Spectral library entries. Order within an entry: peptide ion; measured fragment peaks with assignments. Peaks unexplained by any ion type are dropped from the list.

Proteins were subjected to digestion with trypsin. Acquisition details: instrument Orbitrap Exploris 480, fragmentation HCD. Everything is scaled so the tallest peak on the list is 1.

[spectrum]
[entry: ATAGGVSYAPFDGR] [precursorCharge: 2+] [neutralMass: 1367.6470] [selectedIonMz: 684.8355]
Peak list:
912.43/1.00 "y8"
591.29/0.47 "y5"
825.39/0.33 "y7"
662.33/0.33 "y6"
1125.54/0.30 "y11"
232.14/0.24 "y2"
285.16/0.17 "internal AGGV"
1068.52/0.17 "y10"
1196.59/0.17 "y12"
1011.49/0.15 "y9"
226.12/0.13 "b3-H2O"
155.08/0.13 "b2-H2O"
173.09/0.11 "b2"
Match probability: 0.99